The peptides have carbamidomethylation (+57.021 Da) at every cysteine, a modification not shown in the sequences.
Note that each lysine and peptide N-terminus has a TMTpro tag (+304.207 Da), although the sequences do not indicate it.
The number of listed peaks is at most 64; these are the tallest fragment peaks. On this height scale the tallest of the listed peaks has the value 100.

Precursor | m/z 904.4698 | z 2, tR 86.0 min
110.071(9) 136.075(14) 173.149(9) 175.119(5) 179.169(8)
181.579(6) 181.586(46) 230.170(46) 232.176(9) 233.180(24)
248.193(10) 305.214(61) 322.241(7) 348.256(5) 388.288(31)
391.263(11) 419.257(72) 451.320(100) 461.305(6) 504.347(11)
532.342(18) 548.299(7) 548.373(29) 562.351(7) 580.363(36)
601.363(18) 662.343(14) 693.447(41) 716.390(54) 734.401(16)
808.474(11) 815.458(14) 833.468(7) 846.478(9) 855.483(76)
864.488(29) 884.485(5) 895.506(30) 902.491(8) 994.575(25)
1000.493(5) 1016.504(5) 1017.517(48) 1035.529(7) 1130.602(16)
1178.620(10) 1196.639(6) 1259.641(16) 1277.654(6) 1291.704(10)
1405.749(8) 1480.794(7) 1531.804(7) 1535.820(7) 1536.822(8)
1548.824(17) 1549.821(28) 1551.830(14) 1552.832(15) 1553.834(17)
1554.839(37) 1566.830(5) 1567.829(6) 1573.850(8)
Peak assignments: 451.32: y1 +K, 580.36: y2 +E, 693.45: y3 +I, 808.47: y4 +D, 895.51: y5 +S, 994.58: y6 +V, 419.26: b1 +N, 532.34: b2 +I, 562.35: y2-H2O, 1178.62: y8-H3PO4, 1291.70: y9-H3PO4, 601.36: b3-H3PO4, 716.39: b4-H3PO4, 815.46: b5-H3PO4, 902.49: b6-H3PO4, 1017.52: b7-H3PO4, 1130.60: b8-H3PO4, 1259.64: b9-H3PO4, 391.26: a1, 504.35: a2, 855.48: p-H3PO4(2+), 305.21: tag ion
ID: NIS(ph)DVSDIEK
Confidence: 0.99
PTMs: phosphorylation on S3; Formula: C62[13C]14H129N14[15N]4O29P; Monoisotopic mass: 1806.9262 Da; Protein: Uncharacterized protein PF3D7_1120000 (PF11_0207, Q8IIG7); Residues: 1045-1054; Taxon: Plasmodium falciparum; Precursor neutral mass: 1806.925 Da

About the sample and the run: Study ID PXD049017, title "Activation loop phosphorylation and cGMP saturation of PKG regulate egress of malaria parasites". The sample was sourced from Plasmodium falciparum 3D7. Recorded for this sample: strain: 3D7; material: schizonts; treatment: compound 2 for 2 h then washout for 15 min; extract: phosphopeptides (SMOAC TiO2 and Fe-NTA), high pH reversed-phase fraction; tmt mix: PKG-GFP control, pkg T695A and pkg T695E lines (rapamycin treated), 3 biological x 2 technical replicates; fraction: 4. Enzyme: trypsin. Recorded with HCD fragmentation (instrument: Orbitrap Eclipse).